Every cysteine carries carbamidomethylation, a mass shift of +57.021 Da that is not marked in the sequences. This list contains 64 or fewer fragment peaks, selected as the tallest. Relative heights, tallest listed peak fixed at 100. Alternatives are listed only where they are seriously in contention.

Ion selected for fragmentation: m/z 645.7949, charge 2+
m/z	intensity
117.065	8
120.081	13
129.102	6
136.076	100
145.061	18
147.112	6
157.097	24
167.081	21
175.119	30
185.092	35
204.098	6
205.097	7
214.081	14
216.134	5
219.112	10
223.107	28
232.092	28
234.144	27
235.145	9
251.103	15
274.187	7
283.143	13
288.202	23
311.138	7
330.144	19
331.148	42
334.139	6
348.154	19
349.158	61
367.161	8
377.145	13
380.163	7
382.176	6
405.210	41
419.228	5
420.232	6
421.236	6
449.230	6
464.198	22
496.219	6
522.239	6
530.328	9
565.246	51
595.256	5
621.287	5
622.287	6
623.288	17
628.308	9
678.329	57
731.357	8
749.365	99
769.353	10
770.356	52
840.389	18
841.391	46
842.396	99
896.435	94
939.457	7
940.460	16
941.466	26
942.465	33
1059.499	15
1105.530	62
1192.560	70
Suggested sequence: SGSYFALTDDSK, almost certain, 99%
Molecular formula: C56H83N13O22; Precursor error: -1.8 ppm; Backbone bonds with an ion: 9 of 11; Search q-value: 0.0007; Residues the ladder does not order: S1-G2
Identified fragments:
* 147.112 = y1+
* 234.144 = y2+
* 464.198 = y4+
* 565.246 = y5+
* 678.329 = y6+
* 749.365 = y7+
* 896.435 = y8+
* 1059.499 = y9+
* 145.061 = b2+
* 232.092 = b3+
* 129.102 = y1-H2O+
* 216.134 = y2-H2O+
* 731.357 = y7-H2O+
* 214.081 = b3-H2O+
* 377.145 = b4-H2O+
* 595.256 = b6-H2O+
* 117.065 = a2+
* 204.098 = a3+
* 382.176 = internal YFA
* 120.081 = Imm-F
* 136.076 = Imm-Y
* 235.145 = y2+ 13C

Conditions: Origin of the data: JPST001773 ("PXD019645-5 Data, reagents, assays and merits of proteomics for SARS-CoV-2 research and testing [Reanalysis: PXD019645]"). The protease here was trypsin. Analysis was carried out on Orbitrap Fusion Lumos.